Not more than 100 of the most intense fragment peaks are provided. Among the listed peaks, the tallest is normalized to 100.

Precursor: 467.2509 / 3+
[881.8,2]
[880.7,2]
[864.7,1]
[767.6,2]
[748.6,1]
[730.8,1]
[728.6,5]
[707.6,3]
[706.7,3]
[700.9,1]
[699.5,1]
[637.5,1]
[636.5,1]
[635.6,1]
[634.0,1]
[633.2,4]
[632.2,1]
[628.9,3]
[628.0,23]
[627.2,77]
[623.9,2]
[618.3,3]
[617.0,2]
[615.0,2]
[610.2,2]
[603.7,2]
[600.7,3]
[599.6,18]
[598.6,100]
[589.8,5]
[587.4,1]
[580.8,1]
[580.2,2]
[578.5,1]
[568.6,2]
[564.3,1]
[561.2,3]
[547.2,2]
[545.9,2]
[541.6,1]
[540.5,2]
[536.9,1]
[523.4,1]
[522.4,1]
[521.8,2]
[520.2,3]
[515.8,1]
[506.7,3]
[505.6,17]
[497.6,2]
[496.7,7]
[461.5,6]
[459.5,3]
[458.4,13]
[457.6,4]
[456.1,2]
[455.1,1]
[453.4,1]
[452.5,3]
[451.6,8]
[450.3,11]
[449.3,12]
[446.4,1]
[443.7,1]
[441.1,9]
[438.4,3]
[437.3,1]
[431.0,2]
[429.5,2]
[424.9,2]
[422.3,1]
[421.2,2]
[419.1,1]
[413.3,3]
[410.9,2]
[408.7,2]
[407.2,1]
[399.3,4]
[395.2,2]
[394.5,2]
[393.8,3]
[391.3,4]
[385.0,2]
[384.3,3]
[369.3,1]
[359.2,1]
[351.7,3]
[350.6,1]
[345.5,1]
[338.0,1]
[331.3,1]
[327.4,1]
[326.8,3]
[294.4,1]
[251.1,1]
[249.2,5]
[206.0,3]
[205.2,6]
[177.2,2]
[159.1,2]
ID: FGWEIDHALLAK
Certainty: almost certain, 99%
PTMs: none
Calculated mass: 1398.7296 Da
Cleavages seen: 6 of 11
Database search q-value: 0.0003
Neutral mass: 1398.731 Da
Annotated peaks: immonium W = 159.1, b2 = 205.2, y6^2+ = 326.8, y7^2+ = 384.3, b3 = 391.3, y8^2+ = 441.1, y9^2+ = 505.6, b4 = 520.2, y10^2+ = 598.6, y11^2+ = 627.2

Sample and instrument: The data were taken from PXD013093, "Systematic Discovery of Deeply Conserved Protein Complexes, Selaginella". This one is from Selaginella moellendorffii. Sample details: run type: fraction series; material: green tissue; extract: native protein extract, size exclusion chromatography; fraction: SEC fraction 06. Protein cleavage by trypsin. Tandem mass spectra were obtained on Orbitrap Fusion Lumos. Expect fragment mass errors of up to 0.5 m/z.